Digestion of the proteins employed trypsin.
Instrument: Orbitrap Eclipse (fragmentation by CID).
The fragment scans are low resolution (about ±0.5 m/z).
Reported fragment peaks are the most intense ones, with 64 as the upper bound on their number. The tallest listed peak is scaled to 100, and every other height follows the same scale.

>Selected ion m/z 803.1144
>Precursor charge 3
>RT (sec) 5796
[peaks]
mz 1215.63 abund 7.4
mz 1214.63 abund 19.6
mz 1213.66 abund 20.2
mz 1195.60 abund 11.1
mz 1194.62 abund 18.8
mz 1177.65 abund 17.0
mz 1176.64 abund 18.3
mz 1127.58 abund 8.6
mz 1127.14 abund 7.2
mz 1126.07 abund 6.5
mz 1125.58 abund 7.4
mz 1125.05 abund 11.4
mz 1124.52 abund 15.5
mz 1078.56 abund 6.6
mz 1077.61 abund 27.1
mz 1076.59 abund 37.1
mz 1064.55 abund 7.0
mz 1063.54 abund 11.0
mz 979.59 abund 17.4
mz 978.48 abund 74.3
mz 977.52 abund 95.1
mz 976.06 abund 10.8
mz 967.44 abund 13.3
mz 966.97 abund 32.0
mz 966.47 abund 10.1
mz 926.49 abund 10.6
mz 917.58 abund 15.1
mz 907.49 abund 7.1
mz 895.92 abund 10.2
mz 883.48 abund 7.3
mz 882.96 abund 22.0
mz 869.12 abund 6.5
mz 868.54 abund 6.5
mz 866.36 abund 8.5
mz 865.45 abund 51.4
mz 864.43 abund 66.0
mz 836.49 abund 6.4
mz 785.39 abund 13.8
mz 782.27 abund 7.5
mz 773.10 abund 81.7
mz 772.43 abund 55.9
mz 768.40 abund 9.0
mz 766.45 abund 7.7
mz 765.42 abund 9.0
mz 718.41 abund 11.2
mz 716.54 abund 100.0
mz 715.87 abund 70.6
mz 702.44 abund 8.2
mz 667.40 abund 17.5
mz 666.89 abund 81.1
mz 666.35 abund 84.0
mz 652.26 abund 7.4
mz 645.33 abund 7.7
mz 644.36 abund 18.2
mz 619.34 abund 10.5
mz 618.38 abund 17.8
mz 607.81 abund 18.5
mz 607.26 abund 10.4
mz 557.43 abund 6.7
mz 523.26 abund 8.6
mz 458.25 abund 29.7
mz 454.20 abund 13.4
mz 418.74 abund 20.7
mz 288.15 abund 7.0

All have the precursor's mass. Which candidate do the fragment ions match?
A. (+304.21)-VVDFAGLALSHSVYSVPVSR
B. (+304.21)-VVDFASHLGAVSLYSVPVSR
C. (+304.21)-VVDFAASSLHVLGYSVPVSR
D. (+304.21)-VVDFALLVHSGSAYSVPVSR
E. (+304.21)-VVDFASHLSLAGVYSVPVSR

C, namely (+304.21)-VVDFAASSLHVLGYSVPVSR. Per candidate, the matched b and y ions number 12 for A, 10 for B, 19 for C, 9 for D and 10 for E.

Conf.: confident
Peak identities: 458.25 = y4, 557.43 = y5 +V, 644.36 = y6 +S, 864.43 = y8 +GY, 977.52 = y9 +L, 1076.59 = y10 +V, 1213.66 = y11 +H, 607.81 = y11++, 895.92 = y17++, 618.38 = b3 +(+304.21)-VVD, 765.42 = b4 +F, 836.49 = b5 +A, 418.74 = b5++, 907.49 = b6 +A, 1194.62 = b9 +SSL, 666.35 = b10++ +H, 715.87 = b11++ +V, 772.43 = b12++ +L, 882.96 = b14++ +GY, 926.49 = b15++ +S, 1063.54 = b8-H2O, 1176.64 = b9-H2O, 966.47 = b16-H2O++ or a7, 645.33 = y6 isotope, 978.48 = y9 isotope, 1064.55 = b8-H2O isotope, 1077.61 = y10 isotope, 1177.65 = b9-H2O isotope, 1195.60 = b9 isotope